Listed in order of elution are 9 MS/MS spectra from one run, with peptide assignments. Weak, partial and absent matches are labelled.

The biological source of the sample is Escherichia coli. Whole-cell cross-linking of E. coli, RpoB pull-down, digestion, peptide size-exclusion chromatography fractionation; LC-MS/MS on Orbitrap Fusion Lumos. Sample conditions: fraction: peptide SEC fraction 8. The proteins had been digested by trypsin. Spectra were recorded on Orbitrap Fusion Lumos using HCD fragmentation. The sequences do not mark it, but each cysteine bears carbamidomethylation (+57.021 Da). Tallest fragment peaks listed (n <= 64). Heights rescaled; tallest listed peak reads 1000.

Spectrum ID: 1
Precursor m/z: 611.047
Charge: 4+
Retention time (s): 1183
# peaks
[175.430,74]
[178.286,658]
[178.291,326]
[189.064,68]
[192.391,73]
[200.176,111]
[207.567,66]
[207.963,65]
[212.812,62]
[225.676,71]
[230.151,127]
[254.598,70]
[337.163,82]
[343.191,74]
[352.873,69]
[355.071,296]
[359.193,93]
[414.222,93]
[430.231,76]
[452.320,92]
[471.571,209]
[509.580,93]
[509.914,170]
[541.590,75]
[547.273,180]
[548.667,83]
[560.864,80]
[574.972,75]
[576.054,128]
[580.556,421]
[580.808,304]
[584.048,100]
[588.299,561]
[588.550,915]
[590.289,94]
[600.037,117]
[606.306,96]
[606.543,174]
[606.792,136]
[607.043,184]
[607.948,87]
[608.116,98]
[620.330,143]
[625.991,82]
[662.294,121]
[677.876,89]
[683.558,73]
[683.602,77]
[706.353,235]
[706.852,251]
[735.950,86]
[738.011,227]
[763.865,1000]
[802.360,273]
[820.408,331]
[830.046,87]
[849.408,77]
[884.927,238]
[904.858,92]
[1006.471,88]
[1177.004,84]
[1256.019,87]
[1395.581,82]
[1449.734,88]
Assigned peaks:
| m/z | ion |
|---|---|
| 230.15 | b2 |
| 337.16 | b6(2+) |
| 359.19 | b3 |
| 430.23 | b4 |
| 509.58 | y13(3+) |
| 509.91 | y13(3+) M+1 |
| 547.27 | y14(3+) |
| 590.29 | y15(3+) |
| 606.54 | precursor-H2O(4+) |
| 606.79 | precursor-NH3(4+) |
| 607.04 | precursor-NH3(4+) M+1 |
| 620.33 | y10(2+) |
| 706.35 | y12(2+) |
| 706.85 | y12(2+) M+1 |
| 738.01 | y19(3+) |
| 763.87 | y13(2+) |
| 802.36 | b7 |
| 820.41 | y14(2+) |
| 884.93 | y15(2+) |
| 1006.47 | y17(2+) |
Proposed peptides:
1) TKEANEEIDGDE[+14.0157]RPETSHLTR: 0.15
2) TKEANEEIDGDERPE[+14.0157]TSHLTR: 0.15
3) TKEANEEIDGDER[+14.0157]PETSHLTR: 0.10
Localization is not certain.

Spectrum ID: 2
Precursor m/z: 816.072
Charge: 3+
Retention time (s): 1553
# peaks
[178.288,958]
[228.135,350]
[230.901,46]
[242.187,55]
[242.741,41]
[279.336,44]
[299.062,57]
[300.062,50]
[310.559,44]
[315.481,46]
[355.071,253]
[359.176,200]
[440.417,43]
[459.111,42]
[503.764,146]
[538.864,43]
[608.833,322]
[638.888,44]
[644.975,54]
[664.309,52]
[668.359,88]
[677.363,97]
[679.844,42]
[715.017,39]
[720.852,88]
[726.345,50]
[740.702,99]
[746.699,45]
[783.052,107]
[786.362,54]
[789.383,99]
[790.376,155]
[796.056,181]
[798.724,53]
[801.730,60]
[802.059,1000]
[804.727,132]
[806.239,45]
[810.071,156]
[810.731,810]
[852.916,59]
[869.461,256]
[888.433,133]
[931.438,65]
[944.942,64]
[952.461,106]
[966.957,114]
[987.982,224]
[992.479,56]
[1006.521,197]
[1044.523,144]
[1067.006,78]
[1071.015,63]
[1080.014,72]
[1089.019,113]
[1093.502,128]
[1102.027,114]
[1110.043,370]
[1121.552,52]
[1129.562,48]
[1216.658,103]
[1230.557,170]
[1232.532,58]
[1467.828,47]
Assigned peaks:
| m/z | ion |
|---|---|
| 228.14 | b2 |
| 359.18 | b3 |
| 503.76 | y10(2+) |
| 608.83 | y12(2+) |
| 664.31 | b12(2+) |
| 668.36 | y13-H2O(2+) |
| 677.36 | y13(2+) |
| 720.85 | b13(2+) |
| 783.05 | y22(3+) |
| 789.38 | b14(2+) |
| 810.07 | precursor-H2O(3+) |
| 852.92 | y16(2+) |
| 869.46 | y9 |
| 888.43 | y17(2+) |
| 952.46 | y18(2+) |
| 987.98 | y19(2+) |
| 1006.52 | y10 |
| 1044.52 | y20(2+) |
| 1093.50 | b10 |
| 1110.04 | y21(2+) |
| 1216.66 | y12 |
| 1230.56 | b11 |
Proposed peptides:
1) VQMLAQAAEEHPLHGGTGIAHTR + a sodium ion in place of a proton (+21.982 Da) (site open): 0.90

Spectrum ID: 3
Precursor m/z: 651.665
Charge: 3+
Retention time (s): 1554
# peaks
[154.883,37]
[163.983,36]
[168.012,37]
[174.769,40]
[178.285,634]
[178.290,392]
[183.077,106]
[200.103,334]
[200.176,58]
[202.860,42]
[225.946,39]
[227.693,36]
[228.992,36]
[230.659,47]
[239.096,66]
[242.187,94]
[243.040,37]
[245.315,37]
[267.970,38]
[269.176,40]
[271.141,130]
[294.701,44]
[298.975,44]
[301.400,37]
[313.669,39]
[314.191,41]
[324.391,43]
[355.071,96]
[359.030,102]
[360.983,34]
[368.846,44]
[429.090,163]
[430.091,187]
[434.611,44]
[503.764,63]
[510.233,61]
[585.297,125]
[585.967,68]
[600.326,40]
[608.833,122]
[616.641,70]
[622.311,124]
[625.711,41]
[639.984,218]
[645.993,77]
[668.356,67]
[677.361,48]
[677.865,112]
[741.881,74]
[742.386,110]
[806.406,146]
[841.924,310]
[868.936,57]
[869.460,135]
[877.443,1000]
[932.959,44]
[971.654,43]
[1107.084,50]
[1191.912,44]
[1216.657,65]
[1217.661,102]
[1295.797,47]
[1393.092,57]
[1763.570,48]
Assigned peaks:
| m/z | ion |
|---|---|
| 183.08 | b2-NH3 |
| 200.10 | b2 |
| 271.14 | b3 |
| 503.76 | y10(2+) |
| 585.30 | y17(3+) |
| 608.83 | y12(2+) |
| 645.99 | precursor-NH3(3+) |
| 668.36 | y13-H2O(2+) |
| 677.36 | y13(2+) |
| 741.88 | y14(2+) |
| 742.39 | y14(2+) M+1 |
| 806.41 | y15(2+) |
| 841.92 | y16(2+) |
| 868.94 | y17-NH3(2+) |
| 869.46 | y9 |
| 877.44 | y17(2+) |
| 932.96 | y18-NH3(2+) |
| 1216.66 | y12 |
Proposed peptides:
1) AQAAEEHPLHGGTGIAHTR: 0.90
Monoisotopic mass: 1951.9613 Da
Backbone bonds with an ion: 8 of 18
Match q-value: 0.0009

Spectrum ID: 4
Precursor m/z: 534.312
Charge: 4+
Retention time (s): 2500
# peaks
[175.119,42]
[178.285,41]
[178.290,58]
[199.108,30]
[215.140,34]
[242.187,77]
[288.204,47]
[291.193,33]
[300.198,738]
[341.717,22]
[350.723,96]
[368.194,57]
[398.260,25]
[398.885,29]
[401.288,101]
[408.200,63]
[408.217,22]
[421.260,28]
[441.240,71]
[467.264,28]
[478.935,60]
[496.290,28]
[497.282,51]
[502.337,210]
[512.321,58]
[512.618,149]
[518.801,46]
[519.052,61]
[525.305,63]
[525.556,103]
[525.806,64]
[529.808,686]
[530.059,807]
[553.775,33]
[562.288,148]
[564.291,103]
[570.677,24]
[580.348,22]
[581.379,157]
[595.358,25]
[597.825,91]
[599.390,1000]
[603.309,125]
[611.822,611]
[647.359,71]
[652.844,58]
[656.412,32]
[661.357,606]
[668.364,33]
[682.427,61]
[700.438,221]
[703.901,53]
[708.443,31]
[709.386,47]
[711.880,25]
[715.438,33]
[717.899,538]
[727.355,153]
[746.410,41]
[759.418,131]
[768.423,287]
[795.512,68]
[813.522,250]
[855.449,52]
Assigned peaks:
| m/z | ion |
|---|---|
| 175.12 | y1 |
| 199.11 | int. TP |
| 215.14 | int. LT |
| 288.20 | y2 |
| 291.19 | y5-H2O(2+) |
| 300.20 | y5(2+) |
| 341.72 | y6-H2O(2+) |
| 350.72 | y6(2+) |
| 368.19 | int. PGNV |
| 398.26 | y7-H2O(2+) |
| 401.29 | y3 |
| 408.20 | b4 |
| 408.22 | b12(3+) |
| 441.24 | b13(3+) |
| 467.26 | int. PGNVV |
| 478.94 | b14(3+) |
| 502.34 | y4 |
| 512.62 | b15(3+) |
| 529.81 | precursor-H2O(4+) |
| 530.06 | precursor-NH3(4+) |
| 553.78 | b11-NH3(2+) |
| 562.29 | b11(2+) |
| 564.29 | b6 |
| 580.35 | int. PGNVVL |
| 581.38 | y5-H2O |
| 599.39 | y5 |
| 603.31 | b12-NH3(2+) |
| 611.82 | b12(2+) |
| 652.84 | b13-NH3(2+) |
| 661.36 | b13(2+) |
| 682.43 | y6-H2O |
| 700.44 | y6 |
| 709.39 | b14-NH3(2+) |
| 717.90 | b14(2+) |
| 727.36 | b7 |
| 759.42 | b15-H2O(2+) |
| 768.42 | b15(2+) |
| 795.51 | y7-H2O |
| 813.52 | y7 |
| 855.45 | b8 |
Proposed peptides:
1) GNVHGVYKPGNVVLTPTILR: 0.99
Monoisotopic mass: 2133.2059 Da
Backbone bonds with an ion: 13 of 19
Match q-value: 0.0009

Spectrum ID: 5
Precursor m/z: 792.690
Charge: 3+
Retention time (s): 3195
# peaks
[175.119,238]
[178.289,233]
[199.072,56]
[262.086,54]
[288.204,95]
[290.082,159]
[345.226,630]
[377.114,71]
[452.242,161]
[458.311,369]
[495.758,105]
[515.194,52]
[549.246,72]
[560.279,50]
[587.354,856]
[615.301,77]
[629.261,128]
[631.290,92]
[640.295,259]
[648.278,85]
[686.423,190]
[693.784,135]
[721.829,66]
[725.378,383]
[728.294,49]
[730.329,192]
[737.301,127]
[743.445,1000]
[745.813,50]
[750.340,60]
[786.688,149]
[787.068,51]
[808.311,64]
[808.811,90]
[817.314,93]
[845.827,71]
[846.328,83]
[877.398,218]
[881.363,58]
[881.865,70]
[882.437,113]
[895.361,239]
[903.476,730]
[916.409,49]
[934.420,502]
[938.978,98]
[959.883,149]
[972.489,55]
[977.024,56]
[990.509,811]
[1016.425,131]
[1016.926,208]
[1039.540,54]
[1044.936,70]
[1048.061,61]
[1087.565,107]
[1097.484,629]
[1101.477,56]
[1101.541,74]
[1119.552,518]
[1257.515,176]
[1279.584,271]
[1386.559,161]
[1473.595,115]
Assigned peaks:
| m/z | ion |
|---|---|
| 175.12 | y1 |
| 262.09 | int. CE-CO |
| 288.20 | y2 |
| 290.08 | int. CE |
| 345.23 | y3 |
| 377.11 | int. CES |
| 452.24 | y8(2+) |
| 458.31 | y4 |
| 495.76 | y9(2+) |
| 549.25 | b9(2+) |
| 560.28 | y10(2+) |
| 587.35 | y5 |
| 615.30 | b5 |
| 629.26 | b10(2+) |
| 631.29 | y11-H2O(2+) |
| 640.30 | y11(2+) |
| 686.42 | y6 |
| 693.78 | b11(2+) |
| 721.83 | y12(2+) |
| 728.29 | b12-H2O(2+) |
| 730.33 | b6 |
| 737.30 | b12(2+) |
| 743.45 | y7 |
| 750.34 | y13(2+) |
| 786.69 | precursor-H2O(3+) |
| 808.31 | b13-H2O(2+) |
| 808.81 | b13-H2O(2+) M+1 |
| 817.31 | b13(2+) |
| 845.83 | b14(2+) |
| 846.33 | b14(2+) M+1 |
| 877.40 | b7 |
| 895.36 | b15(2+) |
| 903.48 | y8 |
| 916.41 | b8-H2O |
| 934.42 | b8 |
| 959.88 | b16(2+) |
| 972.49 | y9-H2O |
| 990.51 | y9 |
| 1016.43 | b17(2+) |
| 1016.93 | b17(2+) M+1 |
| 1044.94 | b18(2+) |
| 1097.48 | b9 |
| 1101.48 | b19(2+) |
| 1101.54 | y10-H2O |
| 1119.55 | y10 |
| 1257.52 | b10 |
| 1279.58 | y11 |
| 1386.56 | b11 |
| 1473.60 | b12 |
Proposed peptides:
1) KVEDE[+14.0157]DFGYCESCGVEIGIR: 0.35
2) KVE[+14.0157]DEDFGYCESCGVEIGIR: 0.35
3) KVED[+14.0157]EDFGYCESCGVEIGIR: 0.15
Localization is not certain.

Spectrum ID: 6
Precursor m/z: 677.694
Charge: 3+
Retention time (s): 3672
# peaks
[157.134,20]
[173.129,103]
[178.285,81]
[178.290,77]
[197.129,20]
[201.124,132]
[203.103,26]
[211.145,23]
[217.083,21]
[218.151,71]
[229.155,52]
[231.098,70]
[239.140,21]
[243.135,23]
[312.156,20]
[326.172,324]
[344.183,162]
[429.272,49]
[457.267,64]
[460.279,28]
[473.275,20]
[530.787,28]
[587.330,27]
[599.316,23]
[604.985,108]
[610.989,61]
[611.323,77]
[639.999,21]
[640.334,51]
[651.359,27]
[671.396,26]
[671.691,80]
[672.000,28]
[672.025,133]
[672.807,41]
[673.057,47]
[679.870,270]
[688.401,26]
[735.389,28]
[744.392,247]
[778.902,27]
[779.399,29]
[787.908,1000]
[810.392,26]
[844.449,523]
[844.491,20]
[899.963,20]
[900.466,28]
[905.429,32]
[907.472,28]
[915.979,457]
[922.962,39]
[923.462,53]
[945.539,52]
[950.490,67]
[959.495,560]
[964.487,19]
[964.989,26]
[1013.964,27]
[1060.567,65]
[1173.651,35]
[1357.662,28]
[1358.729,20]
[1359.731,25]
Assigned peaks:
| m/z | ion |
|---|---|
| 173.13 | a2 |
| 201.12 | b2 |
| 203.10 | int. SE[+14.0157]-CO |
| 217.08 | int. SE |
| 218.15 | y2 |
| 231.10 | int. SE[+14.0157] |
| 243.14 | int. E[+14.0157]V |
| 326.17 | b3-H2O |
| 344.18 | b3 |
| 429.27 | a4 |
| 457.27 | b4 |
| 460.28 | y4 |
| 473.28 | y8(2+) |
| 530.79 | y9(2+) |
| 587.33 | y10(2+) |
| 610.99 | y16(3+) |
| 611.32 | y16(3+) M+1 |
| 640.00 | y17(3+) |
| 651.36 | y11(2+) |
| 671.69 | precursor-H2O(3+) |
| 672.03 | precursor-NH3(3+) |
| 679.87 | y12(2+) |
| 735.39 | y13-H2O(2+) |
| 744.39 | y13(2+) |
| 778.90 | y14-H2O(2+) |
| 779.40 | y14-NH3(2+) |
| 787.91 | y14(2+) |
| 844.45 | y15(2+) |
| 844.49 | y7 |
| 907.47 | b16(2+) |
| 915.98 | y16(2+) |
| 945.54 | y8 |
| 950.49 | y17-H2O(2+) |
| 959.50 | y17(2+) |
| 1060.57 | y9 |
| 1173.65 | y10 |
| 1358.73 | y12 |
| 1359.73 | y12 M+1 |
Proposed peptides:
1) ISE[+14.0157]LSEGQIDTLRDE[+14.0157]VAK: 0.80

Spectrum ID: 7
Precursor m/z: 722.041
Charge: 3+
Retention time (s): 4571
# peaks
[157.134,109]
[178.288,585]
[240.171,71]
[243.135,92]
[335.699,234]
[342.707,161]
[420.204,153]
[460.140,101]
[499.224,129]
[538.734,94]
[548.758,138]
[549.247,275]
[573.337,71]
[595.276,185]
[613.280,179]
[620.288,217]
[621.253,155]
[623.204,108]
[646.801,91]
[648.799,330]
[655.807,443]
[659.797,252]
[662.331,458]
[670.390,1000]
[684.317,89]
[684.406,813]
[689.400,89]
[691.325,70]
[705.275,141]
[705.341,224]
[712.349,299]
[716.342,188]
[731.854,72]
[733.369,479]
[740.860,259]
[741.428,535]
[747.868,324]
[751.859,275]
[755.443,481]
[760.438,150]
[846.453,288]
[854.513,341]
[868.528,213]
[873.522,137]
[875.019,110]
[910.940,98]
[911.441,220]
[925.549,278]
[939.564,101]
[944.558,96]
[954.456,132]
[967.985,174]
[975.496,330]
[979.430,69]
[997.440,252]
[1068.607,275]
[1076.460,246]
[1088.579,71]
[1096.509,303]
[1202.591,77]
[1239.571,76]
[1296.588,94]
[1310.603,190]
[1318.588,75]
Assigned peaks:
| m/z | ion |
|---|---|
| 240.17 | a3 |
| 335.70 | y6(2+) |
| 499.22 | b10(2+) |
| 548.76 | b11(2+) |
| 573.34 | y5 |
| 620.29 | b12(2+) |
| 646.80 | b13-H2O(2+) |
| 655.81 | b13(2+) |
| 670.39 | y6 |
| 712.35 | b14(2+) |
| 741.43 | y7 |
| 747.87 | b15(2+) |
| 854.51 | y8 |
| 925.55 | y9 |
| 979.43 | b10-H2O |
| 997.44 | b10 |
| 1068.61 | y10 |
| 1096.51 | b11 |
| 1239.57 | b12 |
| 1310.60 | b13 |
Proposed peptides:
1) GPLDHDGFSAVE[+14.0157]AIAPGVIER: 0.40

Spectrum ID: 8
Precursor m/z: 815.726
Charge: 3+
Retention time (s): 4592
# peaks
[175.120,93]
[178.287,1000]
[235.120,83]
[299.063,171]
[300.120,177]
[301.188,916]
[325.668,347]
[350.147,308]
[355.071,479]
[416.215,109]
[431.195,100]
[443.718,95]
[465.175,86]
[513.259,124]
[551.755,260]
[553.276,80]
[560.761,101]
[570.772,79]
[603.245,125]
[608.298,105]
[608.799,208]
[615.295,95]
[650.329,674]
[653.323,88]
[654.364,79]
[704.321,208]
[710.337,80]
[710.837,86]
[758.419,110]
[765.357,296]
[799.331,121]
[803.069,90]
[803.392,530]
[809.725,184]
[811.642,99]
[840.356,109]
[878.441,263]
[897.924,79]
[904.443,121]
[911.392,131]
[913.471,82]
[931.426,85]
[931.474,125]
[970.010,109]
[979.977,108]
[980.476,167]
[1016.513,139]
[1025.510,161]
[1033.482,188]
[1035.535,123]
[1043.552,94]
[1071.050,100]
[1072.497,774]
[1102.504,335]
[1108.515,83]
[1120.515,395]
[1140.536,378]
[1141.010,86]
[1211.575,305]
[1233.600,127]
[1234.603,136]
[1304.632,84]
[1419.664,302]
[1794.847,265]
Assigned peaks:
| m/z | ion |
|---|---|
| 235.12 | int. PH |
| 301.19 | y3 |
| 325.67 | y6(2+) |
| 350.15 | int. DPH |
| 416.22 | y4 |
| 443.72 | b7-H2O(2+) |
| 465.18 | int. DPHD |
| 513.26 | y9(2+) |
| 551.76 | b9-H2O(2+) |
| 553.28 | y5 |
| 560.76 | b9(2+) |
| 570.77 | y10(2+) |
| 608.30 | b10-H2O(2+) |
| 608.80 | b10-H2O(2+) M+1 |
| 650.33 | y6 |
| 704.32 | b5 |
| 710.34 | b12(2+) |
| 710.84 | b12(2+) M+1 |
| 765.36 | y7 |
| 803.39 | b6 |
| 809.73 | precursor-NH3(3+) |
| 878.44 | y8 |
| 897.92 | b15(2+) |
| 904.44 | b7 |
| 1025.51 | y9 |
| 1033.48 | b8 |
| 1072.50 | b18(2+) |
| 1102.50 | b9-H2O |
| 1120.52 | b9 |
| 1140.54 | y10 |
| 1141.01 | b20-NH3(2+) |
| 1211.58 | y11 |
| 1233.60 | b10 |
| 1234.60 | b10 M+1 |
| 1304.63 | b11 |
| 1419.66 | b12 |
| 1794.85 | b15 |
Proposed peptides:
1) RTEWMVTESLADFLDPHDPGK at M+1: 0.99
Monoisotopic mass: 2443.1478 Da
Backbone bonds with an ion: 14 of 20
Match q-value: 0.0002

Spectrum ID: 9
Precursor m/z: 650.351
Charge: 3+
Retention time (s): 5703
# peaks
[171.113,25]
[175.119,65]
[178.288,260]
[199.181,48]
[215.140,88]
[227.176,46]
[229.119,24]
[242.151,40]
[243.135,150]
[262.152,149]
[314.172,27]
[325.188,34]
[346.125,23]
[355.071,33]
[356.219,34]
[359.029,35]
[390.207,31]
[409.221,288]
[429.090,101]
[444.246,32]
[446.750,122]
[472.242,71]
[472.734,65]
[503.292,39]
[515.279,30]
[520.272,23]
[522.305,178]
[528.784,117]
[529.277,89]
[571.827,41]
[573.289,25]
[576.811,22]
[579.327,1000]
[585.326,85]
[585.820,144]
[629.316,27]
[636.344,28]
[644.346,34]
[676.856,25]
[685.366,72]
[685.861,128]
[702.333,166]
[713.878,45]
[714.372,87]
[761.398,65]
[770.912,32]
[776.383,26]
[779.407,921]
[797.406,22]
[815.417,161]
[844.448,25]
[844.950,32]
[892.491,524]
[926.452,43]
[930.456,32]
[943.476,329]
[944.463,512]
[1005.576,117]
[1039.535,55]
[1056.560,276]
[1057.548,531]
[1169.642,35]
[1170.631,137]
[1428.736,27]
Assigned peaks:
| m/z | ion |
|---|---|
| 171.11 | int. GL |
| 175.12 | y1 |
| 199.18 | int. IL-CO |
| 215.14 | int. EL-CO |
| 227.18 | int. IL |
| 229.12 | int. DL |
| 242.15 | int. LQ |
| 243.14 | int. EL |
| 262.15 | y2 |
| 314.17 | int. LEA |
| 346.13 | int. SEE |
| 356.22 | int. ILE |
| 390.21 | y7(2+) |
| 409.22 | y3 |
| 444.25 | b4 |
| 446.75 | y8(2+) |
| 472.24 | b8(2+) |
| 503.29 | y9(2+) |
| 520.27 | b9-NH3(2+) |
| 522.31 | y4 |
| 528.78 | b9(2+) |
| 573.29 | b5 |
| 576.81 | b10-NH3(2+) |
| 579.33 | y5 |
| 585.33 | b10(2+) |
| 644.35 | precursor-NH3(3+) |
| 676.86 | b12-NH3(2+) |
| 685.37 | b12(2+) |
| 702.33 | b6 |
| 713.88 | b13(2+) |
| 761.40 | y7-H2O |
| 779.41 | y7 |
| 797.41 | b7-H2O |
| 815.42 | b7 |
| 844.45 | y15-NH3(2+) |
| 844.95 | y15-NH3(2+) M+1 |
| 892.49 | y8 |
| 926.45 | b8-NH3 |
| 943.48 | b8 |
| 1005.58 | y9 |
| 1039.54 | b9-NH3 |
| 1056.56 | b9 |
| 1169.64 | b10 |
Proposed peptides:
1) KDLSEELQILEAGLFSR at M+1: 0.45
2) KDLSEELQ[+0.9840]ILEAGLFSR: 0.45
Either deamidation, or the instrument picked a heavier isotope.